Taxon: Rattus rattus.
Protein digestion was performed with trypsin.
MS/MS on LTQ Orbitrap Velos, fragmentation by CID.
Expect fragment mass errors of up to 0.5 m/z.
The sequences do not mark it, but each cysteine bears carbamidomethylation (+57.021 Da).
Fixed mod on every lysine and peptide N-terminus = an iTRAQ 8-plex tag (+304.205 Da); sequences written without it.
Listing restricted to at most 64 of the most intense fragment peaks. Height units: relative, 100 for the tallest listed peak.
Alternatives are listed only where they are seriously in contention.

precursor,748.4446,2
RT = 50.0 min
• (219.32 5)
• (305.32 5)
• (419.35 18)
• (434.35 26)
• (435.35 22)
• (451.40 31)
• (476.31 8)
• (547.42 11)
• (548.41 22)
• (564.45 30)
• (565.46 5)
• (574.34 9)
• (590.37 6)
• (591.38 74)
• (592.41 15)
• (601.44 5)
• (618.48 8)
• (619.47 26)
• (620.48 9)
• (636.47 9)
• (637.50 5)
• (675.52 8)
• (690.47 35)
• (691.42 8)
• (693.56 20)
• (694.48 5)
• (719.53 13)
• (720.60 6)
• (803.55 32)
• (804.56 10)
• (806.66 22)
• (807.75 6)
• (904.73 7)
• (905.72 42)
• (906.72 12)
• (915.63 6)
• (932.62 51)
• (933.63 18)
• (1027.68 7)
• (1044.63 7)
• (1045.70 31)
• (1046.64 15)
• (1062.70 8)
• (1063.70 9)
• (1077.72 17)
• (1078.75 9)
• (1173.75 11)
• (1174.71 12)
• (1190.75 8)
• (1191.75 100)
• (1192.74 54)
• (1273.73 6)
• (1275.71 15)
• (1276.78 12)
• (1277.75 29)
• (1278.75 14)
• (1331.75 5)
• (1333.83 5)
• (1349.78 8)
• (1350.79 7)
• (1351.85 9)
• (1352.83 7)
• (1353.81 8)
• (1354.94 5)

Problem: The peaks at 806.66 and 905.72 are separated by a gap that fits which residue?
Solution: Observed 99.06, residue mass 99.07, matched to valine (V).

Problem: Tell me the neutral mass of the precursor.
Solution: Result 1494.875 Da; calc: (m/z − 1.00728) × 2.

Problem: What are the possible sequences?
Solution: NGDVIELK
Chance of being right: 0.90
Runners-up: none

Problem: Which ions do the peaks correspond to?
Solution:
b1	419.35
y1-NH3	434.35
y1	451.40
b2	476.31
y2-NH3	547.42
y2	564.45
y2 M+1	565.46
b3-NH3	574.34
b3	591.38
b3 M+1	592.41
y3-H2O	675.52
b4	690.47
b4 M+1	691.42
y3	693.56
y3 M+1	694.48
b5	803.55
b5 M+1	804.56
y4	806.66
y4 M+1	807.75
y5	905.72
y5 M+1	906.72
b6-NH3	915.63
b6	932.62
b6 M+1	933.63
b7-H2O	1027.68
b7	1045.70
b7 M+1	1046.64
y7	1077.72
y7 M+1	1078.75

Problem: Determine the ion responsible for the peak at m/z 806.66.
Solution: m/z 806.66 is y4: the last 4 residues (IELK), charge 1+.

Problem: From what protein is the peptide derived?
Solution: Tyrosine-protein phosphatase non-receptor type 11 (Ptpn11, P41499, Rattus norvegicus), residues 92 to 99.